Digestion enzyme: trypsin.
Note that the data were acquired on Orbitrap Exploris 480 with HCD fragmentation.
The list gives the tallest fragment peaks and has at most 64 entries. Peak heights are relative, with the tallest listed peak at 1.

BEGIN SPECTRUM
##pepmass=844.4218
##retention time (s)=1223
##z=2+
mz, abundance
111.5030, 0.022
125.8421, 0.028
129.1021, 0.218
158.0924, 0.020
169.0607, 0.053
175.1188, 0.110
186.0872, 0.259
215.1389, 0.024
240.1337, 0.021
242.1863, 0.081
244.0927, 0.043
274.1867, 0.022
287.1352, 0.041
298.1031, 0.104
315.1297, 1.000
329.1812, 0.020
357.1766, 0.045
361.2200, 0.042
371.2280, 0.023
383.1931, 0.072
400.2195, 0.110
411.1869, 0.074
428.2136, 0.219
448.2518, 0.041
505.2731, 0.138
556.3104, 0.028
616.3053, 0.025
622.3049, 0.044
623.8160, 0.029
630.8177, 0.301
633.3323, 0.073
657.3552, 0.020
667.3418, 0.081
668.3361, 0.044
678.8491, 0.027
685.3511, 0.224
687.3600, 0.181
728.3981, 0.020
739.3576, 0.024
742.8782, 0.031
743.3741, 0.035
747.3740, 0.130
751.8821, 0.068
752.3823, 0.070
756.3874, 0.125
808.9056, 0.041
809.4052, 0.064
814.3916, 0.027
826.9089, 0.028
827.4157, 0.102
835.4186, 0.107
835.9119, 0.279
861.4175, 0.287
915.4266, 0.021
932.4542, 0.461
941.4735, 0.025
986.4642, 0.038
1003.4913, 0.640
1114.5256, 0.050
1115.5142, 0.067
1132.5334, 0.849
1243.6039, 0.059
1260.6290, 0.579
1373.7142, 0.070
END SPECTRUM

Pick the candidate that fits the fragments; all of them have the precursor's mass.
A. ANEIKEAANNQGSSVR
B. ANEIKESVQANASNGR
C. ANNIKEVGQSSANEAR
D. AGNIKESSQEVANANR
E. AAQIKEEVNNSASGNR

Select A (ANEIKEAANNQGSSVR).

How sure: 0.99
Peak assignments: 158.09: a2, 169.06: b2-NH3, 175.12: y1, 186.09: b2, 242.19: int(IK), 244.09: int(NE), 274.19: y2, 287.14: a3, 298.10: b3-NH3, 315.13: b3, 329.18: int(KEA), 357.18: int(NEI), 361.22: y3, 371.23: int(EIK), 400.22: a4, 411.19: b4-NH3, 428.21: b4, 448.25: y4, 505.27: y5, 556.31: b5, 616.31: y6-NH3, 622.30: y12-NH3++, 630.82: y12++, 633.33: y6, 657.36: a6, 667.34: b6-H2O, 678.85: y13-NH3++, 685.35: b6, 687.36: y13++, 728.40: a7, 739.36: b7-NH3, 742.88: y14-H2O++, 743.37: y14-NH3++, 747.37: y7, 751.88: y14++, 752.38: y14++ isotope, 756.39: b7, 808.91: y15++, 809.41: y15++ isotope, 835.42: parent-H2O++, 835.91: parent-NH3++, 861.42: y8, 915.43: y9-NH3, 932.45: y9, 941.47: b9, 986.46: y10-NH3, 1003.49: y10, 1114.53: y11-H2O, 1115.51: y11-NH3, 1132.53: y11, 1243.60: y12-NH3, 1260.63: y12, 1373.71: y13